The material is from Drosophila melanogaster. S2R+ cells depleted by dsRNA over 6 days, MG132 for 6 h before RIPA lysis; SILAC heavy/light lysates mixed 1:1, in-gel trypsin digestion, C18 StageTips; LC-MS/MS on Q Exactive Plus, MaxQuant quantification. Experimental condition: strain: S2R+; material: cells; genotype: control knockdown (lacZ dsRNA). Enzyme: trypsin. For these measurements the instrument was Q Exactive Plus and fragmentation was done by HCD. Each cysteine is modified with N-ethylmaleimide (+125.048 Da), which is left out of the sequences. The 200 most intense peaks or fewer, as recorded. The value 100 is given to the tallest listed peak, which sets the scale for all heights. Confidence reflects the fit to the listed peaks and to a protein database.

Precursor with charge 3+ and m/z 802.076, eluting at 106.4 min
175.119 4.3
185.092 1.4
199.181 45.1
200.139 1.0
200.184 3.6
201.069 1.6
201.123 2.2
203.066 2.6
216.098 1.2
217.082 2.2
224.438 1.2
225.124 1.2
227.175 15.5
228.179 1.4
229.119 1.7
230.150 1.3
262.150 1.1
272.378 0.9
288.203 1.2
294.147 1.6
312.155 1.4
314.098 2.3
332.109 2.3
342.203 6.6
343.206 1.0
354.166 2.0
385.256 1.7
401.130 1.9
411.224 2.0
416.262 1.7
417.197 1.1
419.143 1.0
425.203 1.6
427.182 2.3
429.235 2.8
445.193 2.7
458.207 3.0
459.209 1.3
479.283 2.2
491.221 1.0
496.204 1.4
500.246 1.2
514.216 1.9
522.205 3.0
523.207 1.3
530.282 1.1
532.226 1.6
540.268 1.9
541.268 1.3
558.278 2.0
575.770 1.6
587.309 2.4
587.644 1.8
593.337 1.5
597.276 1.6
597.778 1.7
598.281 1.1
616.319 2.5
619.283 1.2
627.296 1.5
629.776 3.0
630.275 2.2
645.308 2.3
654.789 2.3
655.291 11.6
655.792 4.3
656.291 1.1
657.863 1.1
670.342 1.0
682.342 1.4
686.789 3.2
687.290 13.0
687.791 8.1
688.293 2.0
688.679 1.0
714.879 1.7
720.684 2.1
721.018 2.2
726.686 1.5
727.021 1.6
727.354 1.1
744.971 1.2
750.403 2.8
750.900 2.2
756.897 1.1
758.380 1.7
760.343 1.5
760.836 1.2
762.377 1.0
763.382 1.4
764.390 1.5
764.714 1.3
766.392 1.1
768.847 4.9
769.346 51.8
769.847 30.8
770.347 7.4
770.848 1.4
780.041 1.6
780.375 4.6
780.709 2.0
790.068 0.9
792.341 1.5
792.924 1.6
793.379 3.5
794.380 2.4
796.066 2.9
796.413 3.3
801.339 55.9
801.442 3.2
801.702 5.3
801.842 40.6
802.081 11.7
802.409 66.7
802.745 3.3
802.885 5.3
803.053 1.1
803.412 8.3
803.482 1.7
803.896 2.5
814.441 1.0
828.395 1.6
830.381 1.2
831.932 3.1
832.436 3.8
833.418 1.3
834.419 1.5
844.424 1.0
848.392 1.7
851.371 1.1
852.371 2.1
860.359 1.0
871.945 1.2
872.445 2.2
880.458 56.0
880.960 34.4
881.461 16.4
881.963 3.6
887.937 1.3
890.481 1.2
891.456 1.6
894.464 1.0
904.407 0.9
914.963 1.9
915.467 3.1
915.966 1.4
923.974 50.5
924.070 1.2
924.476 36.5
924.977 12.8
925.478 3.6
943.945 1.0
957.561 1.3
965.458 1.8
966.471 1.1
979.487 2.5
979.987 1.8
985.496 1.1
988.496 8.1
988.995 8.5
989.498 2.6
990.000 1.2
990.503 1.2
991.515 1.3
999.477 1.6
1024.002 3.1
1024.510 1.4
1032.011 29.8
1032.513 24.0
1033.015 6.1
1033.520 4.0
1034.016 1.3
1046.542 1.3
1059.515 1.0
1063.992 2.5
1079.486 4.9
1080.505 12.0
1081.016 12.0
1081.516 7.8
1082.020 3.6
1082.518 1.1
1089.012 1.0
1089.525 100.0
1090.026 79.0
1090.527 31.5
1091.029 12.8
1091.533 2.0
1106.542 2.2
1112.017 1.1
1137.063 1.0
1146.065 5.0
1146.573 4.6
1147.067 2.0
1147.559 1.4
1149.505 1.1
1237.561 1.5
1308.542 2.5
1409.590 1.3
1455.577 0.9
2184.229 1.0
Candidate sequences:
1. LIDSESPYANEVEKRQEQLR 0.99
Chemical formula: C102H166N30O37
Theoretical neutral mass: 2403.2030 Da
Explained intensity: 56%
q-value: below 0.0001
Protein: Karst, isoform E (kst, A8JNJ6)
Position in protein: 1936-1955
Protein's organism: Drosophila melanogaster
Measured neutral mass: 2403.206 Da
Order not shown by the fragments: V12-E13, K14-E17
Fragment ions:
175.119	y1
288.203	y2
416.262	y3
957.561	y7
479.283	y7^2
593.337	y9^2
657.863	y10^2
714.879	y11^2
750.403	y12^2
831.932	y13^2
880.458	y14^2
923.974	y15^2
988.496	y16^2
1032.011	y17^2
1089.525	y18^2
726.686	y18^3
1146.065	y19^2
227.175	b2
342.203	b3
429.235	b4
558.278	b5
645.308	b6
871.945	y14-NH3^2
914.963	y15-H2O^2
915.467	y15-NH3^2
979.487	y16-H2O^2
1137.063	y19-H2O^2
411.224	b4-H2O
540.268	b5-H2O
627.296	b6-H2O
1106.542	b19-H2O^2
199.181	a2
530.282	a5
796.066	parent-H2O^3
185.092	SP internal
201.123	ID-CO internal
203.066	DS internal
217.082	SE internal
229.119	ID internal
314.098	DSE-H2O internal
332.109	DSE internal
419.143	DSES internal
445.193	IDSE internal
200.184	a2 isotope
228.179	b2 isotope
343.206	b3 isotope
541.268	b5-H2O isotope
727.021	y18^3 isotope
727.354	y18^3 2nd isotope
750.900	y12^2 isotope
832.436	y13^2 isotope
872.445	y14-NH3^2 isotope
880.960	y14^2 isotope
881.461	y14^2 2nd isotope
881.963	y14^2 3rd isotope
915.966	y15-NH3^2 isotope
924.476	y15^2 isotope
924.977	y15^2 2nd isotope
925.478	y15^2 3rd isotope
979.987	y16-H2O^2 isotope
988.995	y16^2 isotope
989.498	y16^2 2nd isotope
990.000	y16^2 3rd isotope
1032.513	y17^2 isotope
1033.015	y17^2 2nd isotope
1033.520	y17^2 3rd isotope
1090.026	y18^2 isotope
1090.527	y18^2 2nd isotope
1091.029	y18^2 3rd isotope
1146.573	y19^2 isotope
1147.067	y19^2 2nd isotope
1147.559	y19^2 3rd isotope